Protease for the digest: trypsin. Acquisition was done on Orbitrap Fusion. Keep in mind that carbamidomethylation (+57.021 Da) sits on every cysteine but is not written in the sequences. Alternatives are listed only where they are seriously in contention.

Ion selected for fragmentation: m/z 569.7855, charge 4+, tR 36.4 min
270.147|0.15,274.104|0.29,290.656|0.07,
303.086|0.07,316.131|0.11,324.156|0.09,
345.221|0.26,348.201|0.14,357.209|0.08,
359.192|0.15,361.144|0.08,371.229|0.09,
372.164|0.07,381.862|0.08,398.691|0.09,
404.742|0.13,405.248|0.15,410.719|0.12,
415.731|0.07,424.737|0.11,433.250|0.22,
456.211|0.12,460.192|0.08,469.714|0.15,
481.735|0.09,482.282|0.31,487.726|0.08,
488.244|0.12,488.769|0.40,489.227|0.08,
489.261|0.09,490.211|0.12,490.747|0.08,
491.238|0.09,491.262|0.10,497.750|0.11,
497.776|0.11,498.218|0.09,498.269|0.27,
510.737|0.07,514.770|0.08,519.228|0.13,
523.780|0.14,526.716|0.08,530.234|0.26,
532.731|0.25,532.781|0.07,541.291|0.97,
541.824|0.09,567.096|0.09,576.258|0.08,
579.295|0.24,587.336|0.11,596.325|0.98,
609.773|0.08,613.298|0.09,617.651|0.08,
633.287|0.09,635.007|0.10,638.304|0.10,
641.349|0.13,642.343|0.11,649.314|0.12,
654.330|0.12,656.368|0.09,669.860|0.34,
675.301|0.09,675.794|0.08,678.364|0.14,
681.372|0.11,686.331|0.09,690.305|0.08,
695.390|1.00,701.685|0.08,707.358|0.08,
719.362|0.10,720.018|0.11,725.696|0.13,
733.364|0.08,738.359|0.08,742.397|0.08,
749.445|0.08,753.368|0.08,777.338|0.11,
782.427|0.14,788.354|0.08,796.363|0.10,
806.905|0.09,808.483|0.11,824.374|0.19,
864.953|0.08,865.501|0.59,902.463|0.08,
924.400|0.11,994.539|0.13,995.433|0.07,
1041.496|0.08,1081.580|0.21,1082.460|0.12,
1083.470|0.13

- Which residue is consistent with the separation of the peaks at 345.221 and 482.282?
  Peak-to-peak difference 137.061; matches histidine (H), residue mass 137.059.

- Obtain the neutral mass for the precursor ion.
  Result 2275.113 Da; calc: (m/z − 1.00728) × 4.

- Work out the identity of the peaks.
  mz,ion
274.104,internal SEG
345.221,y3
348.201,y6++
372.164,internal FSH
404.742,y7++
424.737,y8-NH3++
433.250,y8++
469.714,b8++
482.282,y4
488.769,y9-H2O++
489.261,y9-NH3++
497.776,y9++
498.218,b9++
530.234,b5
532.731,b10-H2O++
532.781,y10-NH3++
541.291,y10++
579.295,y5-NH3
596.325,y5
633.287,b12-NH3++
641.349,y12++
669.860,y13++
678.364,y6-NH3
695.390,y6
725.696,y20+++
808.483,y7
824.374,b7
864.953,y16-H2O++
865.501,y8
994.539,y9
995.433,b9
1081.580,y10
1082.460,b10
1083.470,b10 isotope

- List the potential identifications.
  TGFSHFFNGSISEGLVNHAVR
Conf.: confident

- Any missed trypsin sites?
  No missed sites.